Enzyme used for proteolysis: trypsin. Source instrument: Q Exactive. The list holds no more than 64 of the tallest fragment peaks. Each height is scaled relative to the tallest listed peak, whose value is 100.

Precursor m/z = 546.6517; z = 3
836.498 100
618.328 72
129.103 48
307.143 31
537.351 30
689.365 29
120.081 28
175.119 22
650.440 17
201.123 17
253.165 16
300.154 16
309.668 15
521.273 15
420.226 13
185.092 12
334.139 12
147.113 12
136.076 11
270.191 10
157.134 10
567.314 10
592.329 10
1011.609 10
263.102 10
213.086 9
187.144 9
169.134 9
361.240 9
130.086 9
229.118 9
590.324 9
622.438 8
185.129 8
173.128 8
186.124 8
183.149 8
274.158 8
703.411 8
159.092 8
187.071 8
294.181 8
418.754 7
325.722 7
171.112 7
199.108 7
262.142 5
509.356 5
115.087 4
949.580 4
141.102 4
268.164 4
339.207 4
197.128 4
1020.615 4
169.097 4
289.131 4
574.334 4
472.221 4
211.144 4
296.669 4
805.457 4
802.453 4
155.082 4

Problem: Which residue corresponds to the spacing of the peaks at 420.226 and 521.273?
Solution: A residue mass of 101.048, that of threonine (T), matches the observed gap of 101.047.

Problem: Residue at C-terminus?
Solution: It is lysine (K).

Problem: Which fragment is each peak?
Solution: 147.113 = y1 +K, 307.143 = y2 +C(cam), 420.226 = y3 +L, 521.273 = y4 +T, 618.328 = y5 +P, 309.668 = y5^2+, 689.365 = y6 +A, 802.453 = y7 +I, 270.191 = b2 +LR, 537.351 = b5 +PGI, 650.440 = b6 +L, 325.722 = b6^2+, 361.240 = b7^2+ +A, 836.498 = b8 +D, 418.754 = b8^2+, 949.580 = b9 +I, 1020.615 = b10 +A, 129.103 = y1-H2O, 130.086 = y1-NH3, 289.131 = y2-H2O, 253.165 = b2-NH3, 175.119 = b3-H2O^2+, 509.356 = a5, 622.438 = a6, 141.102 = internal AP-CO, 155.082 = internal PG, 157.134 = internal LA-CO, 169.097 = internal AP, 171.112 = internal GI, 185.129 = internal LA, 187.071 = internal AD, 199.108 = internal PT, 201.123 = internal DI-CO, 229.118 = internal DI, 268.164 = internal PGI, 300.154 = internal LAD, 472.221 = internal PTLC(cam), 567.314 = internal PGILAD

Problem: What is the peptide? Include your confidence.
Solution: LRPGILADIAPTLC(cam)K, 99%

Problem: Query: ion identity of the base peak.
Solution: The ion at m/z 836.498 is b8, corresponding to the first 8 residues (LRPGILAD), charge 1+.

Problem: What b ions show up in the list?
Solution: b2, b5, b6, b7, b8, b9 and b10.